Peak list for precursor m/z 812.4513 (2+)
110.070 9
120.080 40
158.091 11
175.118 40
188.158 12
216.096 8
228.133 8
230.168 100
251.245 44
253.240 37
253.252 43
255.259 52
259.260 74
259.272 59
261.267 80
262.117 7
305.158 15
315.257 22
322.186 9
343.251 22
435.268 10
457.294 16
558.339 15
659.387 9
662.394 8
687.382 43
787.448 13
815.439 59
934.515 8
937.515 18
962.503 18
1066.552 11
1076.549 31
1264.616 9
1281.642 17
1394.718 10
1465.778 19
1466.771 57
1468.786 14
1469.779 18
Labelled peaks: {"y1 +R": 175.118, "y2 +F": 322.186, "y3 +L": 435.268, "y5 +NI": 662.394, "y7 +QF": 937.515, "y8 +E": 1066.552, "y10 +NT": 1281.642, "b1 +[TMT6plex]-L": 343.251, "b2 +N": 457.294, "b3 +T": 558.339, "b4 +E": 687.382, "b5 +Q": 815.439, "b6 +F": 962.503, "b7 +N": 1076.549, "y1-NH3": 158.091, "y2-NH3": 305.158, "y10-NH3": 1264.616, "a1": 315.257, "a4": 659.387, "a5": 787.448, "a6": 934.515, "immonium F": 120.080, "cleaved tag": 230.168}
What it could be:
1. [TMT6plex]-LNTEQFNILFR | high
Formula: C72[13C]4H119N18[15N]O20
Protein's organism: Mytilus galloprovincialis
Observed mass: 1622.888 Da
Order taken from the database: none

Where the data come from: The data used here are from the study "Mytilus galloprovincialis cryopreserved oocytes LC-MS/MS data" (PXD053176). Organism(s): Mytilus galloprovincialis. Experimental condition: material: oocytes; multiplexed conditions: seawater control, DMSO 1.5 M, ethylene glycol 1.5 M, each cryoprotectant with flash freezing or monitored slow freezing; fraction: 7. The digest was prepared with trypsin. MS used: LTQ Orbitrap Elite.